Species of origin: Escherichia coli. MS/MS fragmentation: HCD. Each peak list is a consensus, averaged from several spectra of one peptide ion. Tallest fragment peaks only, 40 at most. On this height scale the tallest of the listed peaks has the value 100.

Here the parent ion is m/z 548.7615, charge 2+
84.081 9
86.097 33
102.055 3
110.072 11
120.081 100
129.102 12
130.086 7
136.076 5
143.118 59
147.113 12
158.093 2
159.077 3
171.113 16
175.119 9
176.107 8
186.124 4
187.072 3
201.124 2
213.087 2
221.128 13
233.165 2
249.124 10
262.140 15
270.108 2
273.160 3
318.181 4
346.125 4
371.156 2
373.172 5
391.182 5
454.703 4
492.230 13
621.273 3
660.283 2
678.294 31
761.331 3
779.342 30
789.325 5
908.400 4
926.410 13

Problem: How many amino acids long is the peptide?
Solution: 10 residues.

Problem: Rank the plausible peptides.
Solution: GLFTGETEDK
Assignment confidence: 99%
Also possible: none in contention

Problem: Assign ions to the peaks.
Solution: 120.081: imm(F); 143.118: a2+; 86.097: imm(L/I); 678.294: y6+; 779.342: y7+; 171.113: b2+; 262.140: y2+; 221.128: FT-CO internal; 926.410: y8+; 492.230: y4+; 129.102: y1-H2O+; 147.113: y1+; 249.124: FT internal; 84.081: imm(K-NH3); 130.086: y1-NH3+; 373.172: y3-H2O+; 391.182: y3+; 908.400: y8-H2O+; 454.703: y8-H2O++; 318.181: b3+; 346.125: TED internal; 621.273: y5+; 187.072: GE internal; 159.077: TG internal; 761.331: y7-H2O+; 102.055: imm(E); 660.283: y6-H2O+

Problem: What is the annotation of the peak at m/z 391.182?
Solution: m/z 391.182 is labelled y3+, which refers to the last 3 residues (EDK), charge 1+.

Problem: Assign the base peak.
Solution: The m/z 120.081 peak is imm(F), meaning the immonium ion of phenylalanine.

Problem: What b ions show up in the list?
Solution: b2 and b3.